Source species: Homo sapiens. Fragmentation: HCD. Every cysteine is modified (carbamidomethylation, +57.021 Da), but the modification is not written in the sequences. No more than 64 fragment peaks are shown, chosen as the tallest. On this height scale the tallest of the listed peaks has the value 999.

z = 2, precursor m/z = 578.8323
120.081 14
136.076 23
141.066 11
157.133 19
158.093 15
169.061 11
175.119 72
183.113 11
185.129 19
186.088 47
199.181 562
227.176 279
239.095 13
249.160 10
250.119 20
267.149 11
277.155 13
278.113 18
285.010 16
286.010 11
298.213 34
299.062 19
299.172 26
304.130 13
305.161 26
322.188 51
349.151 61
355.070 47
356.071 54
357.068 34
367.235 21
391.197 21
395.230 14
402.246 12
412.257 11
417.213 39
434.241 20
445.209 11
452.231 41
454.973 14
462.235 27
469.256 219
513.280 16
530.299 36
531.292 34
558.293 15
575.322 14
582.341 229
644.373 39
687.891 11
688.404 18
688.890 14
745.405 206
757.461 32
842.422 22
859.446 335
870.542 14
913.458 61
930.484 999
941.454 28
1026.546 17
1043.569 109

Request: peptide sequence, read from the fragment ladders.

Precursor record: m/z 578.8323 | charge 2+ | neutral mass 1155.650 Da.

The y ions, taken from the C-terminus, build up from water plus a proton (19.018):
y1 175.119: +156.101 = R
y2 322.188: +147.069 = F
y3 469.256: +147.068 = F
y4 582.341: +113.085 = L/I
y5 745.405: +163.064 = Y
y6 859.446: +114.041 = N
y7 930.484: +71.038 = A
y8 1043.569: +113.085 = L/I
Beyond the last y ion, up to the whole peptide (MH+): 113.09 = L/I

From the N-terminus, the b series, with one proton (1.007) as its origin:
b2 227.176: +226.169 = perhaps L/I + L/I
b3 298.213: +71.037 = A
b4 412.257: +114.044 = N
b5 575.322: +163.065 = Y
b6 688.404: +113.082 = L/I
Interval from the last b ion to the full peptide (MH+ less H2O): 450.24 = a stretch that the mass alone does not identify

The match is the peptide LLANYIFFR. Its calculated mass is 1155.644 Da. The mass differences alone cannot distinguish L from I.

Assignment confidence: 99%
Annotation:
930.484  y7
199.181  a2
859.446  y6
227.176  b2
582.341  y4
469.256  y3
745.405  y5
1043.569  y8
175.119  y1
349.151  ANY internal
913.458  y7-NH3
322.188  y2
186.088  AN internal
452.231  y3-NH3
298.213  b3
462.235  LANY internal
305.161  y2-NH3
299.172  LAN internal
136.076  Imm-Y
842.422  y6-NH3
391.197  NYI internal
250.119  NY-CO internal
157.133  LA-CO internal
185.129  LA internal
278.113  NY internal
688.404  b6
1026.546  y8-NH3
158.093  y1-NH3
558.293  b5-NH3
395.230  b4-NH3
575.322  b5
120.081  Imm-F
277.155  YI internal
412.257  b4
249.160  YI-CO internal